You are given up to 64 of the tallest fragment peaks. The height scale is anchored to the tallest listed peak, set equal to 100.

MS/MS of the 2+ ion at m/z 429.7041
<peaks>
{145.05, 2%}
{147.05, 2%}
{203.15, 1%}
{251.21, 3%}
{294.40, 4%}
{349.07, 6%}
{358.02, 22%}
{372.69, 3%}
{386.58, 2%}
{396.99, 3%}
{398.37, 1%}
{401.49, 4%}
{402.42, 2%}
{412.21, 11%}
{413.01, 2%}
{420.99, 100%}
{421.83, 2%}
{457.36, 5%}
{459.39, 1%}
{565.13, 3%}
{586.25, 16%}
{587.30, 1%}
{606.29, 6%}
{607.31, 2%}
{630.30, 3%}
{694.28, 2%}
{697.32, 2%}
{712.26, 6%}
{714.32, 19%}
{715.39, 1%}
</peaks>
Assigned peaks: 147.05 is y1 +K, 457.36 is y3 +YF, 586.25 is y4 +E, 714.32 is y5 +Q, 358.02 is y5^2, 145.05 is b2 +GS, 565.13 is b5 +QEY, 712.26 is b6 +F, 694.28 is b6-H2O, 420.99 is prec-H2O^2, 587.30 is y4 iso1, 715.39 is y5 iso1
Leading candidate: GSQEYFK
Conf.: near certain
Also possible: none
Molecular formula: C39H55N9O13; Precursor mass error: +2.0 ppm; Matched intensity: 75%; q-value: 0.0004

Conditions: Source organism: Bemisia tabaci. Recorded for this sample: material: whole adult insects; medium: cotton seedlings. The digestion used trypsin. The instrument in this experiment was LTQ Orbitrap Velos. Fragments were measured at unit resolution, so match them within 0.5 m/z.